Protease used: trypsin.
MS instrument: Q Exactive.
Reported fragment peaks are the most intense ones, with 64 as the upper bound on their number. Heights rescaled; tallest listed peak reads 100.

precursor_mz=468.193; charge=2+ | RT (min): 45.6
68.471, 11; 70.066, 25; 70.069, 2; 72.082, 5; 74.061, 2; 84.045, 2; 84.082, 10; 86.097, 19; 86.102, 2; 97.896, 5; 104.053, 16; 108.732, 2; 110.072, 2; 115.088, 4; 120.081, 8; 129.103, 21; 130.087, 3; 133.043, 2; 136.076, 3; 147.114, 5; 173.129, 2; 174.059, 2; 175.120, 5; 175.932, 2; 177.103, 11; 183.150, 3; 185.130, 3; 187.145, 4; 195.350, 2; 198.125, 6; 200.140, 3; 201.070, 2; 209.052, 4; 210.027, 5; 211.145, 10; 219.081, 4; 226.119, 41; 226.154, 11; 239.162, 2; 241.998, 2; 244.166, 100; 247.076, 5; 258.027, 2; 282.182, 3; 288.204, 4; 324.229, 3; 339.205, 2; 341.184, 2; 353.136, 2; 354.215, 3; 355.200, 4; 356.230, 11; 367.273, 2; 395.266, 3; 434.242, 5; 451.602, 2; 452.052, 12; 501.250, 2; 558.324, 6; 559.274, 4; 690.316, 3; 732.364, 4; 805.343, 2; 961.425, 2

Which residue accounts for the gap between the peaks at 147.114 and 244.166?
For a gap of 97.052, the match is proline (P), with residue mass 97.053.

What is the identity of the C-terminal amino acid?
That is lysine (K).

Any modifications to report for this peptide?
Yes, record carbamidomethylation on C6.

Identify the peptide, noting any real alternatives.
MDMGPC[+57.0215]PK [strong]

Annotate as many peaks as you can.
244.166 = y2, 70.066 = imm(P), 129.103 = y1-H2O, 104.053 = imm(M), 226.154 = y2-H2O, 84.082 = imm(K-NH3), 147.114 = y1, 247.076 = b2, 219.081 = a2, 130.087 = y1-NH3, 133.043 = imm(C(cam)), 501.250 = y4

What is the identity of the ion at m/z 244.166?
The signal at m/z 244.166 corresponds to y2, namely the last 2 residues (PK), charge 1+.

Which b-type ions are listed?
b2.

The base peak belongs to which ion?
Assignment for m/z 244.166: y2, i.e. the last 2 residues (PK), charge 1+.

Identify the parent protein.
LUC7 related protein (UNE6, A0A1I9LRM4), residues 129 to 136; number of other genes with the same peptide: 11.